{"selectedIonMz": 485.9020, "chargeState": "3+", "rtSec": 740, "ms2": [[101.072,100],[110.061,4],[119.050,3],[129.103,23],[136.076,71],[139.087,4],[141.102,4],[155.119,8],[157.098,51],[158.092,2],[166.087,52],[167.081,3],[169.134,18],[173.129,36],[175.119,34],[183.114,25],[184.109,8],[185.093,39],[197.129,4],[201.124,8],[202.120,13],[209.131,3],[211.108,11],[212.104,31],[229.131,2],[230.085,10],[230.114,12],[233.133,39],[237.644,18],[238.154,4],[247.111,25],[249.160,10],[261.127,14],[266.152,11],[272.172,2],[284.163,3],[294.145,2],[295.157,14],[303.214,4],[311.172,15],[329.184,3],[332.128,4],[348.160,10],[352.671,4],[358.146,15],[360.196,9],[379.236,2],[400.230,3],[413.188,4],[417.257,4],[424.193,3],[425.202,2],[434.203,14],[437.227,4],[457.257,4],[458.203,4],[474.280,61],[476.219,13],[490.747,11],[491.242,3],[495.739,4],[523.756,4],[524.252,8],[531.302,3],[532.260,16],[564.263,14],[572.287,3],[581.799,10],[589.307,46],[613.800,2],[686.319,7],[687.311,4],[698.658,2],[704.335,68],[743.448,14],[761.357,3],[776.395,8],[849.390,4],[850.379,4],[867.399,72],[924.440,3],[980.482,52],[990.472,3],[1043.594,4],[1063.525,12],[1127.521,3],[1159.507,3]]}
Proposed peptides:
  (+57.02)-ATVM(+15.99)LYDDGNKR - 0.75
Annotated peaks:
101.072 → a1
136.076 → Imm-Y
158.092 → y1-NH3
173.129 → int TV-CO
175.119 → y1
183.114 → int TV-H2O
201.124 → int TV
202.120 → a2
209.131 → y3²⁺
212.104 → b2-H2O
229.131 → y4-NH3²⁺
230.114 → b2
233.133 → int M(+15.99)L-CO
237.644 → y4²⁺
247.111 → int VM(+15.99)
261.127 → int M(+15.99)L
295.157 → y5²⁺
303.214 → y2
311.172 → b3-H2O
329.184 → b3
348.160 → int TVM(+15.99)
352.671 → y6²⁺
360.196 → int VM(+15.99)L
400.230 → y3-NH3
417.257 → y3
424.193 → int M(+15.99)LY
425.202 → y7-H2O²⁺
434.203 → y7²⁺
457.257 → y4-NH3
458.203 → b4-H2O
474.280 → y4
476.219 → b4
490.747 → y8²⁺
532.260 → y9-CH4SO²⁺
564.263 → y9²⁺
572.287 → y5-NH3
581.799 → y10-CH4SO²⁺
589.307 → b5
613.800 → y10²⁺
686.319 → y6-H2O
687.311 → y6-NH3
704.335 → y6
849.390 → b7-H2O
850.379 → y7-NH3
867.399 → b7
980.482 → y8
1063.525 → y9-CH4SO
1127.521 → y9

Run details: Source species: Homo sapiens. The sample was digested using trypsin. Fragmentation: HCD; instrument: Q Exactive HF.